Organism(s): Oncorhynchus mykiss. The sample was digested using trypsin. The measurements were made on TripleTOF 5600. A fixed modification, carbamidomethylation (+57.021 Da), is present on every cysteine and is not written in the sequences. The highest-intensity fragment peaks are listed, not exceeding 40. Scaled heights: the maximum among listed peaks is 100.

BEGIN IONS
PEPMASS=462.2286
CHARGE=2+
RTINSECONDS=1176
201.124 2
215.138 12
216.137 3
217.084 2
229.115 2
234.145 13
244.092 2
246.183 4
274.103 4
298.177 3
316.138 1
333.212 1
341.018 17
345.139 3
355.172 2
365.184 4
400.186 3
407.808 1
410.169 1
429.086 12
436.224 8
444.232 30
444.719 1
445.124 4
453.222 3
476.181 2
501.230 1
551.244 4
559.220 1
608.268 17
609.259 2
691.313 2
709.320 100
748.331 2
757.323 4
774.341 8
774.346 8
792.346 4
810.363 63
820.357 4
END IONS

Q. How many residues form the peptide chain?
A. The peptide is 9 residues long.

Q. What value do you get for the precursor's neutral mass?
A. 922.443 Da [(m/z − 1.00728) × 2].

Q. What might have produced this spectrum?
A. ITTGDAMSK
Reliability: very high, 99%
Could also be: none

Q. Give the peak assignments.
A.
- 215.14: b2
- 216.14: y2-18
- 234.15: y2
- 244.09: internal-GDA
- 274.10: internal-TGD
- 298.18: b3-18
- 345.14: internal-TGDA
- 365.18: y3
- 436.22: y4
- 453.22: p-18^2
- 551.24: y5
- 608.27: y6
- 691.31: y7-18
- 709.32: y7
- 792.35: y8-18
- 810.36: y8

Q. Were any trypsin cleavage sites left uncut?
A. None present.

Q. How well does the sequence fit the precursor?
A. The theoretical value, m/z 462.2288, yields a relative error of -0.4 ppm.

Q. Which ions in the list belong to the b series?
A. b2.

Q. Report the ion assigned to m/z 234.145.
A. The identity of the m/z 234.145 peak is y2: the last 2 residues (SK), charge 1+.